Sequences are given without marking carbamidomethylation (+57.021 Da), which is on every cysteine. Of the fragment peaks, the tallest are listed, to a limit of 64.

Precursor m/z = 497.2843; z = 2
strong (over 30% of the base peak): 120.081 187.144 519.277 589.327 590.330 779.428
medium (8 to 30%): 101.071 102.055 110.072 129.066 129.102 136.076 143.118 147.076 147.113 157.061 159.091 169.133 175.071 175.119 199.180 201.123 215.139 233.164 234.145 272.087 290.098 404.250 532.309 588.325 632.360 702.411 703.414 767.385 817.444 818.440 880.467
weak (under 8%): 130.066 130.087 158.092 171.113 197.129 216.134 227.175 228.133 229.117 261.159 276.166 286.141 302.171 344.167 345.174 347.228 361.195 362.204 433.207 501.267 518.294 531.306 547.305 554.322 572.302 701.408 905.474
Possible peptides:
- TLFIN(deam)GISK (confidence 99%)
Modifications: deamidation on N5; Molecular formula: C46H76N10O14; Calculated monoisotopic mass: 992.5542 Da; Precursor error: -0.2 ppm; Cleavages seen: 7 of 8; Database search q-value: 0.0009; Protein: Mechanosensitive cation channel TMEM63B (Tmem63b, Q3TWI9); Residues: 241-249; Taxon: Mus musculus; Measured neutral mass: 992.554 Da; Stretches of unproven order: T1-L2
What each peak is:
- y1, 147.113
- y2, 234.145
- y3, 347.228
- y4, 404.250
- y5, 519.277
- y6, 632.360
- y7, 779.428
- b2, 215.139
- b3, 362.204
- y1-H2O, 129.102
- y1-NH3, 130.087
- y2-H2O, 216.134
- y5-H2O, 501.267
- b2-H2O, 197.129
- b5-H2O, 572.302
- a2, 187.144
- internal-IN(deam)G, 286.141
- internal-FIN(deam)G, 433.207
- Imm-F, 120.081

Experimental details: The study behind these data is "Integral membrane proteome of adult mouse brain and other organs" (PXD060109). The sample was obtained from Mus musculus. Sample conditions: genotype: wild type; material: lung; extract: integral membrane fraction (carbonate-extracted); time: adult. Digestion enzyme: trypsin.